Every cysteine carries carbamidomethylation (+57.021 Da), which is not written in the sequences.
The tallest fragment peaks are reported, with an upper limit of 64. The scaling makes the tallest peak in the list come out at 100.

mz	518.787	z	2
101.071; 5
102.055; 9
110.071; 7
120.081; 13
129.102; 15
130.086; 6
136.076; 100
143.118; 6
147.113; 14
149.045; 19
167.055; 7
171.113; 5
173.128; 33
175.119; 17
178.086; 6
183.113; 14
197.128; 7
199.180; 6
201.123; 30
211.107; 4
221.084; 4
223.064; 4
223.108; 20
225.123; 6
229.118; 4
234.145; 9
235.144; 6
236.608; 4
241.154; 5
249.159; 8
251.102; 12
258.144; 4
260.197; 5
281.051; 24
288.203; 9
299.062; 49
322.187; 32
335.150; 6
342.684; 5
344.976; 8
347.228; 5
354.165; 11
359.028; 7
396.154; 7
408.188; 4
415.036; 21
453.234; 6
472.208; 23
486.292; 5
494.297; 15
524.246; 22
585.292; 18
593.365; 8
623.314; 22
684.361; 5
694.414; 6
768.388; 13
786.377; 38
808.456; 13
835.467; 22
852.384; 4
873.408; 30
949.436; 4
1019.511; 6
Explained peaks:
- 102.055: a(1)
- 120.081: Imm-F
- 129.102: y(1)-H2O
- 130.086: y(1)-NH3
- 147.113: y(1)
- 201.123: a(2)
- 211.107: b(2)-H2O
- 229.118: b(2)
- 234.145: y(2)
- 347.228: y(3)
- 494.297: y(4)
- 593.365: y(5)
- 694.414: y(6)
- 808.456: y(7)
Candidates, best first:
* EVNTVFLSK: firm
Modified residues: none
Elemental formula: C47H77N11O15
Backbone bonds with an ion: 7 of 8
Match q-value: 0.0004
Precursor neutral mass: 1035.559 Da
Residues the ladder does not order: E1-V2

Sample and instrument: This one is from Nicotiana benthamiana. Sample conditions: material: leaf nuclear fractions and isolated Cajal bodies; extract: fluorescence-activated sorted nuclei and particles, crosslink reversed; method: label-free, Orbitrap Exploris 480, top20 HCD; pooled peak list. Proteins were digested with trypsin. Peaks come from MaxQuant's processed lists, in which most multiply charged fragments are given as 1+.